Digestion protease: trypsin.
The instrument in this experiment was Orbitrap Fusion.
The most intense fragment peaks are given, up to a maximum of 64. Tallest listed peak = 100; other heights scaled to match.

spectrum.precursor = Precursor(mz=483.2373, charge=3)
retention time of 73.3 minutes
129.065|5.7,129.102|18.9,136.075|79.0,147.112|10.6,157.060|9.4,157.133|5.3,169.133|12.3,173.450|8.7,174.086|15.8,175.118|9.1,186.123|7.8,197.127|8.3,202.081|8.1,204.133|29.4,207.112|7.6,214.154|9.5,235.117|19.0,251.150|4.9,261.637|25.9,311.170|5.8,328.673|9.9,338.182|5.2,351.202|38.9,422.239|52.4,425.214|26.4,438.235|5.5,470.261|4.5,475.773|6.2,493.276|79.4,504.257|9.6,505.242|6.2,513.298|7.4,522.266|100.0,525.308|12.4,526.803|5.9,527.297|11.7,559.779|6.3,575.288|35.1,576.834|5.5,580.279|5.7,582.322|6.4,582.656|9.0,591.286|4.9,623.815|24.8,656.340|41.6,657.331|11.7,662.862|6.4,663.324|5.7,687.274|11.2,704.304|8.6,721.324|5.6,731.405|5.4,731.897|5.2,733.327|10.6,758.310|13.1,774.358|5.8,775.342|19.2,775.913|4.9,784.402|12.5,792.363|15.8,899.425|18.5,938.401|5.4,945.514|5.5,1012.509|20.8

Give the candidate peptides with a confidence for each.
#1 NSPHLDGAYAAFGK (0.99)

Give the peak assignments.
147.112 (y1), 204.133 (y2), 351.202 (y3), 422.239 (y4), 493.276 (y5), 656.340 (y6), 328.673 (y6(2+)), 784.402 (y8), 899.425 (y9), 1012.509 (y10), 575.288 (y11(2+)), 623.815 (y12(2+)), 202.081 (b2), 721.324 (b7), 792.363 (b8), 129.102 (y1-H2O), 186.123 (y2-H2O), 704.304 (b7-NH3), 774.358 (b8-H2O), 775.342 (b8-NH3), 938.401 (b9-NH3), 174.086 (a2), 129.065 (int GA), 235.117 (int PH), 251.150 (int HL), 591.286 (int PHLDGA), 136.075 (imm. Y)

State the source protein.
Peptidyl-prolyl cis-trans isomerase (CLOSTASPAR_05543, C0D8E5, [Clostridium] asparagiforme), residues 113 to 126.